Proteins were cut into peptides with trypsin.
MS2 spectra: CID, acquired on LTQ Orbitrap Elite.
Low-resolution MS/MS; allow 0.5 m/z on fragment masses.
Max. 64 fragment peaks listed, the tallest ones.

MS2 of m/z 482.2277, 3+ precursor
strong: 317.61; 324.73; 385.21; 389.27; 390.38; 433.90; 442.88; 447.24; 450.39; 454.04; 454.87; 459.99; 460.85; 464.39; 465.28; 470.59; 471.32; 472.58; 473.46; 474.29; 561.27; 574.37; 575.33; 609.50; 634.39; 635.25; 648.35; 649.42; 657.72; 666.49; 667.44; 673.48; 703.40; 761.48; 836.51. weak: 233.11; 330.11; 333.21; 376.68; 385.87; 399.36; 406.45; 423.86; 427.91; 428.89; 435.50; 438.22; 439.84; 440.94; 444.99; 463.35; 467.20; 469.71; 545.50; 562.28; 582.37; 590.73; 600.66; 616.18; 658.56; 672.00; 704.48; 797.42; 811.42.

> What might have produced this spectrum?
LNKYDYSNNGEK (99%)

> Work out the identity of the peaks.
333.21 = y3; 447.24 = y4; 561.27 = y5; 648.35 = y6; 324.73 = y6(2+); 811.42 = y7; 406.45 = y7(2+); 545.50 = y9(2+); 609.50 = y10(2+); 666.49 = y11(2+); 634.39 = b5; 797.42 = b6; 399.36 = b6(2+); 442.88 = b7(2+); 562.28 = y5 isotope; 649.42 = y6 isotope

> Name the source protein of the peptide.
Polysaccharide deacetylase (pdaA_6, A0AB74R4C1), residues 83 to 94 (shared; other genes: 3).

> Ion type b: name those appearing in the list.
b5, b6 and b7.

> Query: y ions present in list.
y3, y4, y5, y6, y7, y9, y10 and y11.